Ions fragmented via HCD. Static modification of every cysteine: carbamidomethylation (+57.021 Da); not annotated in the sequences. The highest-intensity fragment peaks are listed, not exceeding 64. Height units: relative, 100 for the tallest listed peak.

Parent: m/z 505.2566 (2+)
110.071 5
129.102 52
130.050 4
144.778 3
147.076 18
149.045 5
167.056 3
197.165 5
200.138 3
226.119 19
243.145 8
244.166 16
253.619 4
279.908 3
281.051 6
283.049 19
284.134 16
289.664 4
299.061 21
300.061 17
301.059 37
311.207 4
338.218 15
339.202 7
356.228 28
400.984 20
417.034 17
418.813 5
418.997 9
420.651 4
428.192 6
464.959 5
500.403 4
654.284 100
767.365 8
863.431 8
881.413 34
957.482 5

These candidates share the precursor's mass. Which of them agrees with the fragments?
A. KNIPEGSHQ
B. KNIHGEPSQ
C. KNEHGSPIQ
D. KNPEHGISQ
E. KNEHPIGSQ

A: KNIPEGSHQ. Per candidate, the matched b and y ions number 9 for A, 7 for B, 5 for C, 5 for D and 5 for E.

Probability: 99%
Assigned peaks: immonium H (110.071); y1-NH3 (130.050); y1 (147.076); b2-NH3 (226.119); b2 (243.145); y2 (284.134); b3-H2O (338.218); b3-NH3 (339.202); b3 (356.228); y4 (428.192); y6 (654.284); y7 (767.365); b8 (863.431); y8 (881.413)